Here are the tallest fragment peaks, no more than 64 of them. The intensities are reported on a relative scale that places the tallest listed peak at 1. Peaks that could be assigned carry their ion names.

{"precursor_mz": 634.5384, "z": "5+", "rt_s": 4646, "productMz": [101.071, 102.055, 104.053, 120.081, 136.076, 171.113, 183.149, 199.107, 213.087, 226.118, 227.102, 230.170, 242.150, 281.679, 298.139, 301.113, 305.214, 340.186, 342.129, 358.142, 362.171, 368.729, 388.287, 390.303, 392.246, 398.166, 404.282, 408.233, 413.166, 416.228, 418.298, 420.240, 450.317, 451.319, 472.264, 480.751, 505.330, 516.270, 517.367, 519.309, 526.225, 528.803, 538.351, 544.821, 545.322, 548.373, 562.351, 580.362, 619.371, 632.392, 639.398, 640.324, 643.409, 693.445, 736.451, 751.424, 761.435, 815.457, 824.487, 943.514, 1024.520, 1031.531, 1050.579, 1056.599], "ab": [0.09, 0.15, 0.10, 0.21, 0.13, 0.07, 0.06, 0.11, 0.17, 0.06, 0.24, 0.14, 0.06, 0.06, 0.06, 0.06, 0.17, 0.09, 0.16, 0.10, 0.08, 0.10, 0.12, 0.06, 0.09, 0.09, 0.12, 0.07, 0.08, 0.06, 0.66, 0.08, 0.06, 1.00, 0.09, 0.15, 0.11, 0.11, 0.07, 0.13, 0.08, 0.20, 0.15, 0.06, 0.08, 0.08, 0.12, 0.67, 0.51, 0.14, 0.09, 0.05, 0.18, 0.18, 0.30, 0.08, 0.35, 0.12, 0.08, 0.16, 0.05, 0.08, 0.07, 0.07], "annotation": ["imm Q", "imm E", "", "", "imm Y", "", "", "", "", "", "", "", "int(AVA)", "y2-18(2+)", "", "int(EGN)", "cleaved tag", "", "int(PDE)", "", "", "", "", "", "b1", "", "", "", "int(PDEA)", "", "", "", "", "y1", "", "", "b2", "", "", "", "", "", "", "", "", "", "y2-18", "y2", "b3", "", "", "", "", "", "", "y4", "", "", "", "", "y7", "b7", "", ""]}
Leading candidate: (tmtpro)-SINPDEAVAYGAAVQGAILSGEGNEK(tmtpro)
Certainty: fairly high
Runners-up: none found
Mods: a TMTpro tag on the N-terminus and a TMTpro tag on K26
Error: -1.2 ppm
Explained intensity: 38%
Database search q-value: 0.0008
Order not fixed by the main ion series: P4-A7, V8-L19, S20-E22, G23-N24
Apparently also in the isolation window: (tmtpro)-LPQGDQLFVDAPEMIEK(tmtpro), 4+, precursor 635.35. Ions: b3 (643.409), y3 (693.445), b5 (815.457), y4 (824.487), b6 (943.514), y6 (1050.579), b7 (1056.599)

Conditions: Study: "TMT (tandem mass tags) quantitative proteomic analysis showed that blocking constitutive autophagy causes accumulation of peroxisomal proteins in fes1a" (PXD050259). The biological material was derived from Arabidopsis thaliana. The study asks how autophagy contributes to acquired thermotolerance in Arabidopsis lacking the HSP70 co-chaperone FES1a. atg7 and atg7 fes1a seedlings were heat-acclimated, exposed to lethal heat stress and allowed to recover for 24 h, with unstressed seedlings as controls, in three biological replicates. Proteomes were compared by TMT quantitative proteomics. Experimental condition: material: seedlings; medium: MS solid medium. For digestion, trypsin was used. Mass spectrometer: Q Exactive HF. Fragmentation method: HCD.